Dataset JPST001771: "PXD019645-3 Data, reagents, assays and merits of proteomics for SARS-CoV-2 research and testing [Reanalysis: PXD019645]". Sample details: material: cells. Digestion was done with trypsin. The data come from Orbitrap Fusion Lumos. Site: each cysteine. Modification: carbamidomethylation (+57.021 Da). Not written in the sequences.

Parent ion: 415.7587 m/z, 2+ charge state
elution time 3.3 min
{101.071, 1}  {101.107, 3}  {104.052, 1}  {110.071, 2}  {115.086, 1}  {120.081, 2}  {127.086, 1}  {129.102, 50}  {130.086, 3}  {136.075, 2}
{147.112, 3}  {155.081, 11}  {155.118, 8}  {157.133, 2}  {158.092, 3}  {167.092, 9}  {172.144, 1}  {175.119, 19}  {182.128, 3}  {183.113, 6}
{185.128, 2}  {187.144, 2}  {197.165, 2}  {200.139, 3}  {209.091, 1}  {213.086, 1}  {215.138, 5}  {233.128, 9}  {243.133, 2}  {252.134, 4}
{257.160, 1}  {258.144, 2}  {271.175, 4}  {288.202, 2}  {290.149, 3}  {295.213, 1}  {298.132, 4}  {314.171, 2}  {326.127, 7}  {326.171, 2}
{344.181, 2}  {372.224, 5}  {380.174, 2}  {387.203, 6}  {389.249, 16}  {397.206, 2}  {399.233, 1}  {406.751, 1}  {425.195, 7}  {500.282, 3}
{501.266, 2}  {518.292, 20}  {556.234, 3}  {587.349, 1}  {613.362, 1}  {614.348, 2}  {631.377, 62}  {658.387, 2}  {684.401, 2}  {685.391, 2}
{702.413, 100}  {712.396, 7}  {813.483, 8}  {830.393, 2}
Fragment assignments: 101.11: a_1, 157.13: int AL-CO, 158.09: y_1-NH3, 172.14: a_2, 175.12: y_1, 182.13: b_2-H2O, 183.11: b_2-NH3, 185.13: int AL, 187.14: int TL-CO, 200.14: b_2, 215.14: int TL, 243.13: int LE, 271.18: y_2-NH3, 288.20: y_2, 295.21: b_3-H2O, 314.17: int ALE, 326.17: int LET-H2O, 344.18: int LET, 372.22: y_3-NH3, 389.25: y_3, 406.75: p-H2O^2, 500.28: y_4-H2O, 501.27: y_4-NH3, 518.29: y_4, 613.36: y_5-H2O, 614.35: y_5-NH3, 631.38: y_5, 684.40: y_6-H2O, 685.39: y_6-NH3, 702.41: y_6
Leading candidate: KALETLR
Estimated confidence: 0.85
Lower-ranked matches: KAIETLR [0.10]
Modifications: none | Chemical formula: C36H67N11O11 | Calculated monoisotopic mass: 829.5022 Da | Mass error: +0.8 ppm | Intensity explained: 63% | Precursor neutral mass: 829.503 Da